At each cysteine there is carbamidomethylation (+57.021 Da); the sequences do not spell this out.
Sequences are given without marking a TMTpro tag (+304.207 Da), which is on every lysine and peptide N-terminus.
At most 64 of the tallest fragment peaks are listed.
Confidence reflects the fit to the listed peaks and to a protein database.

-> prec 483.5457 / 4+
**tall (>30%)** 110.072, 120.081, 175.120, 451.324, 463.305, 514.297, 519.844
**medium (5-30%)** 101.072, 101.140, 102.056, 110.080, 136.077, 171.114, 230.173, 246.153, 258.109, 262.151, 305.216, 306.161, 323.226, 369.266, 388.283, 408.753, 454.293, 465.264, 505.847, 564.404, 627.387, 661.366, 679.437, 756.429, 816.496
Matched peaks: 175.12 is y1 +R, 514.30 is y4 +PLE, 627.39 is y5 +L, 756.43 is y6 +E, 369.27 is b1++ +K, 463.31 is b3++ +ST, 519.84 is b4++ +I, 454.29 is b3-H2O++, 102.06 is imm(E), 110.07 is imm(H), 305.22 is intact tag
Suggested sequence: KSTIHELPLER (prob. 0.99)
Mods: only the fixed ones; Monoisotopic mass: 1930.1497 Da; Share of listed intensity explained: 55%; Source protein: Protein phosphatase Slingshot homolog 2 (Ssh2, Q5SW75); Location: 782-792; Measured neutral mass: 1930.154 Da

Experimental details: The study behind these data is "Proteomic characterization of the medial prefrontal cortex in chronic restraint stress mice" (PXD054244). Sample source (organism): Mus musculus. Experimental condition: material: medial prefrontal cortex. The peptides result from digestion with trypsin. Instrument | Orbitrap Fusion Lumos.